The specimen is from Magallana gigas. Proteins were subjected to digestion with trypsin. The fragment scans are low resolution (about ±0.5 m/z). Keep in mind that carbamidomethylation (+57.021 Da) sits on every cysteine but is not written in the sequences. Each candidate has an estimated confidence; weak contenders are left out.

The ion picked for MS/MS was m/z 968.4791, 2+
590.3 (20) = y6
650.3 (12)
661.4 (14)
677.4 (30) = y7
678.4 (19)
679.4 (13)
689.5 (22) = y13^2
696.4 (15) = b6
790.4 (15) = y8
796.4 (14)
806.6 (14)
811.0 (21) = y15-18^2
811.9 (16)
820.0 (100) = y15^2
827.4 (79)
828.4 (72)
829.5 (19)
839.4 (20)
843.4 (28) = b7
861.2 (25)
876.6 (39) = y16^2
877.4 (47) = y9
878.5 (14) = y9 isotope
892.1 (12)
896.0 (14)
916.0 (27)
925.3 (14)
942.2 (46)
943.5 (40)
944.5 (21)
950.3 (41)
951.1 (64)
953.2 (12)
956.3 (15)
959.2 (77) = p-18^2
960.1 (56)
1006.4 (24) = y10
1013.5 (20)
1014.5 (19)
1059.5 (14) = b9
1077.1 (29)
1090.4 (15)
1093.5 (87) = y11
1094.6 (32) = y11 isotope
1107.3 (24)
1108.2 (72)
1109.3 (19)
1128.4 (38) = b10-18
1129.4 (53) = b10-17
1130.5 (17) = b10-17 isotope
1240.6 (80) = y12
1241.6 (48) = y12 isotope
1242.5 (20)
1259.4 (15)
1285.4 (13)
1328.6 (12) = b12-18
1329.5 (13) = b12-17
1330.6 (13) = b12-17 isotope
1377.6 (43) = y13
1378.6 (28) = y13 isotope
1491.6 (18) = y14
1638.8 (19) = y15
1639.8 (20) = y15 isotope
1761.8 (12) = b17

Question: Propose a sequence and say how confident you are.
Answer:
- SPIFNHFSESLSGASSIR | very high